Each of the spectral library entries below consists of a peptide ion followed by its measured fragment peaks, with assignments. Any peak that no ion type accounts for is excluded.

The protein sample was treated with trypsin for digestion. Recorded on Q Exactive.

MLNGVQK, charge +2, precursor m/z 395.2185
'101.071' '54' (imm(Q))
'104.053' '810' (imm(M))
'129.102' '311' (y_1-H2O)
'130.086' '155' (y_1-NH3)
'147.112' '143' (y_1)
'157.097' '28' (internal GV)
'172.071' '86' (internal NG)
'217.136' '1000' (a_2)
'228.134' '38' (internal LN)
'245.131' '48' (b_2)
'257.160' '46' (y_2-H2O)
'258.144' '78' (y_2-NH3)
'275.172' '42' (y_2)
'374.238' '39' (y_3)
'399.198' '46' (internal NGVQ)
'431.259' '146' (y_4)
'528.274' '111' (y_5-NH3)
'545.302' '480' (y_5)
'641.361' '29' (y_6-NH3)
'658.388' '196' (y_6)
Confidence in the match: 99%

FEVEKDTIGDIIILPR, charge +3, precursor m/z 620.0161
'102.055' '64' (imm(E))
'120.081' '694' (imm(F))
'143.117' '66' (internal IG-CO)
'171.112' '68' (internal IG)
'175.118' '232' (y_1)
'183.148' '139' (internal LP-CO)
'199.180' '196' (internal II-CO)
'201.124' '147' (internal EV-CO)
'211.143' '177' (internal LP)
'227.175' '82' (internal II)
'229.118' '45' (internal EV)
'249.123' '182' (a_2)
'255.146' '121' (y_2-NH3)
'272.174' '118' (y_2)
'277.118' '90' (b_2)
'376.185' '65' (b_3)
'385.255' '391' (y_3)
'498.337' '1000' (y_4)
'611.422' '709' (y_5)
'724.505' '53' (y_6)
'849.398' '71' (b_7)
'896.553' '237' (y_8)
'962.489' '49' (b_8)
'1134.526' '266' (b_10)
'1247.612' '52' (b_11)
Confidence in the match: 99%

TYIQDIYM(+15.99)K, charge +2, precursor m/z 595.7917
'101.071' '111' (imm(Q))
'129.102' '310' (y_1-H2O)
'130.086' '98' (y_1-NH3)
'136.075' '367' (imm(Y))
'147.112' '153' (y_1)
'230.150' '54' (y_2-CH4SO)
'237.123' '1000' (a_2)
'265.118' '183' (b_2)
'357.177' '102' (internal IQD)
'393.214' '100' (y_3-CH4SO)
'457.210' '162' (y_3)
'570.295' '97' (y_4)
'621.324' '97' (y_5-CH4SO)
'685.321' '100' (y_5)
'749.384' '61' (y_6-CH4SO)
'796.354' '72' (y_6-NH3)
'813.380' '120' (y_6)
'862.467' '225' (y_7-CH4SO)
'926.463' '250' (y_7)
Confidence in the match: 99%